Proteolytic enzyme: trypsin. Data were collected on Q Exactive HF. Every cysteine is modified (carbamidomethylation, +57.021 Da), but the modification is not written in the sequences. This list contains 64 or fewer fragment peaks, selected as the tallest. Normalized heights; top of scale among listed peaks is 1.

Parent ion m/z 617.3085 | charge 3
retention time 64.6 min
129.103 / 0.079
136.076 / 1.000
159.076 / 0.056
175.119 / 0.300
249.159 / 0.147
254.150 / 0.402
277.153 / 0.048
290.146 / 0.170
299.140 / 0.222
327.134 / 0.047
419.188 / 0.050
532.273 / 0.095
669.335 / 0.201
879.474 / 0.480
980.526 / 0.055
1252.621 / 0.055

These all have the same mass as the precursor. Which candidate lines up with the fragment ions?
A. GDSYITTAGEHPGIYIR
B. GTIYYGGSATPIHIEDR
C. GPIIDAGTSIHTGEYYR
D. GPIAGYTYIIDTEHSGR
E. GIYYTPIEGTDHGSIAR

Answer: B

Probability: 0.99
Peak identities: 136.076 (immonium Y) | 879.474 (y7) | 254.150 (b3-H2O) | 175.119 (y1) | 299.140 (int(YY-CO)) | 669.335 (y5) | 290.146 (y2) | 249.159 (int(IY-CO)) | 532.273 (y4) | 159.076 (b2) | 1252.621 (y12) | 980.526 (y8) | 419.188 (y3) | 277.153 (int(IY)) | 327.134 (int(YY))